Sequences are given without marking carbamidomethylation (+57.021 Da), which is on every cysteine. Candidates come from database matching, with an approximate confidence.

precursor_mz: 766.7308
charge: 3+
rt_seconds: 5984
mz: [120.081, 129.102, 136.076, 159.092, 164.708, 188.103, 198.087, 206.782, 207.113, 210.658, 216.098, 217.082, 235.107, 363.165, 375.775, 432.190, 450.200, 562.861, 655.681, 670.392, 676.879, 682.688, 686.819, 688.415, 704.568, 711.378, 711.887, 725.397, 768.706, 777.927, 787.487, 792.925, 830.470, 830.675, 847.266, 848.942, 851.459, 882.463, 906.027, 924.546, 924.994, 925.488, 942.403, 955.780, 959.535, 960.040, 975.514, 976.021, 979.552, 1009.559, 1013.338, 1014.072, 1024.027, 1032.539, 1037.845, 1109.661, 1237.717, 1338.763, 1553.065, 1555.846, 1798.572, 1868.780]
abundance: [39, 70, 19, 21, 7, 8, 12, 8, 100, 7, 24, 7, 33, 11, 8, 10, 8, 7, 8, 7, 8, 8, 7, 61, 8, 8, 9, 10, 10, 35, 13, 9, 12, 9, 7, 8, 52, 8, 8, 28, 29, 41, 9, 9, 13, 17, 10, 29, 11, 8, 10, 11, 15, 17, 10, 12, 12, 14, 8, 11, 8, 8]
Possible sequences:
1. SFNTFFSETGAGKHVPRAVFV (almost certain, 99%)
Mods: none
Theoretical neutral mass: 2297.1593 Da
Precursor mass error: +4.9 ppm
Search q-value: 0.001
Precursor neutral mass: 2297.171 Da
Specificity: one end was not made by the enzyme
Peak identities: y6 = 688.415, y7 = 787.487, y8 = 924.546, y10 = 1109.661, y12 = 1237.717, y13 = 1338.763, y15(2+) = 777.927, y16(2+) = 851.459, y17(2+) = 924.994, y18(2+) = 975.514, y19(2+) = 1032.539, b2 = 235.107, b4 = 450.200, y14-H2O(2+) = 725.397, y19-NH3(2+) = 1024.027, b4-H2O = 432.190, b8-H2O = 942.403, a2 = 207.113, NT-CO internal = 188.103, NT-H2O internal = 198.087, NT internal = 216.098, SE internal = 217.082, FNT internal = 363.165, imm. F = 120.081, y17(2+) M+1 = 925.488

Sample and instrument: The sample under study is from Trichoplusia ni. Complexes overexpressed in High Five cells, purified by HisTrap and size-exclusion chromatography; in-solution urea denaturation, DTT/IAA, digestion with trypsin, LysC or AspN (semi-specific N-terminal search); Orbitrap Exploris 480. The sample: strain: High Five cells; material: purified recombinant human UBR4/KCMF1/CALM1 complex with copurified insect proteins; extract: HisTrap affinity and size-exclusion purification. Digestion of the proteins employed Asp-N. Recorded with HCD fragmentation (instrument: Orbitrap Exploris 480).